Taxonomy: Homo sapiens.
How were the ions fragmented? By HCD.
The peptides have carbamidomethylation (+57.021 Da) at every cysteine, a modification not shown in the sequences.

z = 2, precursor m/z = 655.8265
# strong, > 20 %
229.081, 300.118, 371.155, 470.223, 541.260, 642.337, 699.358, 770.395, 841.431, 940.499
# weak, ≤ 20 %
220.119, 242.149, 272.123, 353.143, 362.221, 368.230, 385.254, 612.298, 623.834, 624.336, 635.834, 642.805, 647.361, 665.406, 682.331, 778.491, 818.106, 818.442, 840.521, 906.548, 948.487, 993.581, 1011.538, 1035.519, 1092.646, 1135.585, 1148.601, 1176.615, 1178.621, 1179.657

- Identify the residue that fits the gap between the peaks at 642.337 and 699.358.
  Gap of 57.021 observed, consistent with residue mass 57.021 for glycine (G).

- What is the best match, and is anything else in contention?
  (ac)-GEAAVAAGPCPLR (0.99)

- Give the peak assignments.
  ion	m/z
y3	385.254
y5	642.337
y6	699.358
y7	770.395
y8	841.431
y9	940.499
y10	1011.538
b2	229.081
b3	300.118
b4	371.155
b5	470.223
b6	541.260
b7	612.298
y3-17	368.230
y6-17	682.331
b4-18	353.143
a3	272.123
internal AAV	242.149

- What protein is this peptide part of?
  KICSTOR complex protein kaptin (KPTN, Q9Y664), residues 3 to 15.

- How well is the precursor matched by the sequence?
  Calc. m/z 655.8297, error -4.9 ppm.

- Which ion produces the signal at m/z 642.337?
  Assignment for m/z 642.337: y5, i.e. the last 5 residues (PCPLR), charge 1+.